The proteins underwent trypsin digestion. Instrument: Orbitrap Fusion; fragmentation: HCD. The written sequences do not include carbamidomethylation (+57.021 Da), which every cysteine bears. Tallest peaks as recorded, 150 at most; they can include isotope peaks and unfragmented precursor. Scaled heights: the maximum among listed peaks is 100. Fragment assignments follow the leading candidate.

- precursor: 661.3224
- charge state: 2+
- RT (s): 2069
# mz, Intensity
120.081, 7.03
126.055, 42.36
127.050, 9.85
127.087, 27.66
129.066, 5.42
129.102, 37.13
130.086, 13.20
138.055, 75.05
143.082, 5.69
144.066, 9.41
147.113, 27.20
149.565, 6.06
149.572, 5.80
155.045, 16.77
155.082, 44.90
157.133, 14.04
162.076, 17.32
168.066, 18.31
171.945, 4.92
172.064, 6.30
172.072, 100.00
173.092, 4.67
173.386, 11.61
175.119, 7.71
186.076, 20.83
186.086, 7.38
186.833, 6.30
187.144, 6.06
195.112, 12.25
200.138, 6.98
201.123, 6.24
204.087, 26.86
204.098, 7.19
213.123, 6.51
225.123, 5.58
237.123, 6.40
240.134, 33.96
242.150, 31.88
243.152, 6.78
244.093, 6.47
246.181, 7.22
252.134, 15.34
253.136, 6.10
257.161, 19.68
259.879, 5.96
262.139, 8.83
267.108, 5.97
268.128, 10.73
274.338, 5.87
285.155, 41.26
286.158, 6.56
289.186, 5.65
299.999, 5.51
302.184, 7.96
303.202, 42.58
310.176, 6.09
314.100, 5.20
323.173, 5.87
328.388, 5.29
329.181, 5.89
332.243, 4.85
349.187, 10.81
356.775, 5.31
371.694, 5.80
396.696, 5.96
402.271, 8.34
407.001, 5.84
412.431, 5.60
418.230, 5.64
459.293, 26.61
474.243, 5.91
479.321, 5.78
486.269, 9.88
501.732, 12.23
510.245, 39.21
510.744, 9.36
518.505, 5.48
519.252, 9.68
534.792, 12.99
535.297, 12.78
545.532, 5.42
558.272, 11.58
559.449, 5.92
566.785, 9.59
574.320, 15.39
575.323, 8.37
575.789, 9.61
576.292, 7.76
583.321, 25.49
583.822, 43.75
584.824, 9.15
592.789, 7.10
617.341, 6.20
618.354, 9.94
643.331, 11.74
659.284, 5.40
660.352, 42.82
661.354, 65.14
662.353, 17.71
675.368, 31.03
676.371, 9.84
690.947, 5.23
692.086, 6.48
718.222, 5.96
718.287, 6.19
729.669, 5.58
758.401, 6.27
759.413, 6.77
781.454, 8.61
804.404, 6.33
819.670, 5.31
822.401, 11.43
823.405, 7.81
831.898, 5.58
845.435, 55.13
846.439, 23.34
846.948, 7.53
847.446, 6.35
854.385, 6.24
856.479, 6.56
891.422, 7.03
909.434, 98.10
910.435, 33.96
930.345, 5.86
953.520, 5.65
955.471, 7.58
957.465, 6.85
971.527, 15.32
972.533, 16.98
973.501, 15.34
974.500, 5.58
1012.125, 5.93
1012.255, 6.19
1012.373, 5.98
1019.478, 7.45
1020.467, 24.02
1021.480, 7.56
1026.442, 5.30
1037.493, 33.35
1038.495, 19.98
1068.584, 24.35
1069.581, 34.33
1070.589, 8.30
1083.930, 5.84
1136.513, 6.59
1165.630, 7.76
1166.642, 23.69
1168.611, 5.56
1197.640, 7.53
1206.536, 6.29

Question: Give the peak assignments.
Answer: 129.102 [y1-H2O], 130.086 [y1-NH3], 147.113 [y1], 155.045 [b2-NH3], 172.072 [b2], 246.181 [y2], 257.161 [a3], 268.128 [b3-NH3], 285.155 [b3], 286.158 [b3 isotope], 303.202 [y3], 329.181 [y7-H2O²⁺], 402.271 [y4], 459.293 [y5], 510.245 [y10-H2O²⁺], 510.744 [y10-H2O²⁺ isotope], 519.252 [y10²⁺], 566.785 [y11-H2O²⁺], 574.320 [y6], 575.323 [y6 isotope], 575.789 [y11²⁺], 576.292 [y11²⁺ isotope], 675.368 [y7], 676.371 [y7 isotope], 758.401 [y8-CH4SO], 822.401 [y8], 823.405 [y8 isotope], 845.435 [y9-CH4SO], 846.439 [y9-CH4SO isotope], 847.446 [y9-CH4SO 2nd isotope], 891.422 [y9-H2O], 909.434 [y9], 910.435 [y9 isotope], 973.501 [y10-CH4SO], 974.500 [y10-CH4SO isotope], 1019.478 [y10-H2O], 1020.467 [y10-NH3], 1037.493 [y10], 1038.495 [y10 isotope]

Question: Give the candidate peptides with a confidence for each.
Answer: GNIQSM[Oxidation]TDGVGVK
Certainty: almost certain